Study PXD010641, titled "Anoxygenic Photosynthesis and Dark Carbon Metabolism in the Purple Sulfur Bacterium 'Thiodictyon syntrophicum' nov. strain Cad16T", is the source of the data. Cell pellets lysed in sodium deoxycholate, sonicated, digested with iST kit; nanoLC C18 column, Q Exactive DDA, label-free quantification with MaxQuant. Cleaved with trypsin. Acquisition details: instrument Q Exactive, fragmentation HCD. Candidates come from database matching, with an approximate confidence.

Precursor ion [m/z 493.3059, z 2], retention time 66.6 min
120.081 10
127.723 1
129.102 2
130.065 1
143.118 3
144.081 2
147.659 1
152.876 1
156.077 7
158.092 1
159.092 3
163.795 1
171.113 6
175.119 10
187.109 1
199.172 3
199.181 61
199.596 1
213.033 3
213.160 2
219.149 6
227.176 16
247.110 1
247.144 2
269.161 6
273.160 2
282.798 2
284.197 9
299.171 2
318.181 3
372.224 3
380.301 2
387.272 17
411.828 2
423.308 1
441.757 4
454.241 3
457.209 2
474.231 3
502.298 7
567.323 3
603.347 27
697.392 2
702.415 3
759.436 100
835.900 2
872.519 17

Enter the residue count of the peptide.
The peptide is 9 residues long.

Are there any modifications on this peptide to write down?
No, there is none to report.

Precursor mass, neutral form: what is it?
Neutral mass: 984.597 Da; formula: (m/z − 1.00728) × 2.

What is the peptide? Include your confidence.
LLGVTDLVR
Estimated probability: 0.99

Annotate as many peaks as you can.
143.118 is internal LG-CO, 158.092 is y1-NH3, 171.113 is internal LG, 175.119 is y1, 199.181 is a2, 213.160 is internal LV, 227.176 is b2, 284.197 is b3, 387.272 is y3, 502.298 is y4, 603.347 is y5, 702.415 is y6, 759.436 is y7, 872.519 is y8

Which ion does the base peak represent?
Ion y7 is the peak at m/z 759.436: the last 7 residues (GVTDLVR), charge 1+.

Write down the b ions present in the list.
b2 and b3.

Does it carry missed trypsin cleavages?
No missed cleavages.